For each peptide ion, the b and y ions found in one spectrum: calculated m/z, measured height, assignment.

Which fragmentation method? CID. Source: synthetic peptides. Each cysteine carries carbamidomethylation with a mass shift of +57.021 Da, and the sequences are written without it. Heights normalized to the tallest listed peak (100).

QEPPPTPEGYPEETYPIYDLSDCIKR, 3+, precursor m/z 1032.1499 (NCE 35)
690.353 17 y_11(2+)
999.977 33 y_16(2+)
1110.020 25 y_18(2+)
1223.068 100 y_20(2+)
1322.590 25 b_12
1370.644 33 y_23(2+)
1379.699 17 y_11
1419.171 92 y_24(2+)

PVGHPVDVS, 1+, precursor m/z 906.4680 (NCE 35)
391.209 18 b_4
488.262 2 b_5
516.266 12 y_5
587.330 11 b_6
653.325 3 y_6
702.357 34 b_7
710.347 11 y_7
801.425 100 b_8
809.415 2 y_8

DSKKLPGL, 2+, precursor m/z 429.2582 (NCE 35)
189.123 1 y_2
203.066 1 b_2
286.176 17 y_3
328.229 9 y_6(2+)
335.200 2 b_6(2+)
363.711 9 b_7(2+)
371.745 100 y_7(2+)
399.260 4 y_4
459.256 2 b_4
527.355 13 y_5
572.340 8 b_5
655.450 5 y_6
726.414 1 b_7

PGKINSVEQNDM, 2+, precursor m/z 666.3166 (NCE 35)
265.085 5 y_2
283.176 9 b_3
379.128 10 y_3
396.261 14 b_4
413.227 2 b_8(2+)
477.256 2 b_9(2+)
507.187 12 y_4
510.303 18 b_5
534.278 16 b_10(2+)
589.280 4 y_10(2+)
591.791 100 b_11(2+)
597.336 14 b_6
617.790 12 y_11(2+)
636.229 18 y_5
696.404 51 b_7
735.298 9 y_6
822.330 9 y_7
825.446 27 b_8
936.373 12 y_8
953.505 21 b_9
1049.457 5 y_9
1067.548 6 b_10
1182.575 2 b_11
1234.573 2 y_11

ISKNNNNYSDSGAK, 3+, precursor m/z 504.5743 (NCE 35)
201.123 4 b_2
275.171 1 y_3
282.635 1 y_6(2+)
336.177 3 b_6(2+)
362.203 12 y_4
364.167 5 y_7(2+)
393.199 19 b_7(2+)
421.188 4 y_8(2+)
474.730 39 b_8(2+)
477.230 16 y_5
478.209 8 y_9(2+)
518.246 2 b_9(2+)
535.231 2 y_10(2+)
557.304 2 b_5
564.262 100 y_6
575.760 3 b_10(2+)
619.276 1 b_11(2+)
647.787 8 b_12(2+)
656.300 23 y_12(2+)
671.347 4 b_6
683.305 4 b_13(2+)
699.816 19 y_13(2+)
727.326 32 y_7
785.390 3 b_7
841.369 2 y_8